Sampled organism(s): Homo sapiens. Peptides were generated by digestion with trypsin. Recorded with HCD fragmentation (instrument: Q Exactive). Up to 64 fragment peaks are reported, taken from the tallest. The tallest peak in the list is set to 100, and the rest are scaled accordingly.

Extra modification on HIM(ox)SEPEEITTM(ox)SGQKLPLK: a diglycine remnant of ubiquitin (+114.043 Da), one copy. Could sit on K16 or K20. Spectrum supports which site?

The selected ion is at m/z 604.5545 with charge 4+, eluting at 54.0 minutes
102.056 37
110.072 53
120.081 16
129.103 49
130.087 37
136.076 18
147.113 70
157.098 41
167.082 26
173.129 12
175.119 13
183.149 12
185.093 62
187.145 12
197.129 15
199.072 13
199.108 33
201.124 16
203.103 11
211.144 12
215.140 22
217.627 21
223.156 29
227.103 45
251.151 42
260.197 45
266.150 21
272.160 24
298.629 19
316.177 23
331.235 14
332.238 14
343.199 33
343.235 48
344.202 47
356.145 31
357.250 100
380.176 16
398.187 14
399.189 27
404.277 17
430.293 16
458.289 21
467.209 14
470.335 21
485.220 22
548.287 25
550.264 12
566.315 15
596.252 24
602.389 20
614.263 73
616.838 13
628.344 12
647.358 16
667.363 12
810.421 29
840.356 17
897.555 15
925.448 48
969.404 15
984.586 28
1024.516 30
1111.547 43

K16 accounts for y1 at 147.113, y2 at 260.197 and y3 at 357.250, which K20 cannot do. The modified residue is K16: HIM(ox)SEPEEITTM(ox)SGQK(gg)LPLK.

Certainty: confident
Annotated peaks:
102.056 → immonium E
110.072 → immonium H
129.103 → y1-H2O
130.087 → y1-NH3
147.113 → y1
223.156 → a2
251.151 → b2
260.197 → y2
298.629 → b5-H2O^2
356.145 → int. EPE
357.250 → y3
380.176 → b3-H2O
398.187 → b3
467.209 → b4-H2O
470.335 → y4
485.220 → b4
550.264 → b5-CH4SO
566.315 → y9^2
596.252 → b5-H2O
614.263 → b5
616.838 → y10^2
667.363 → y11^2
840.356 → b7
897.555 → y7
969.404 → b8
984.586 → y8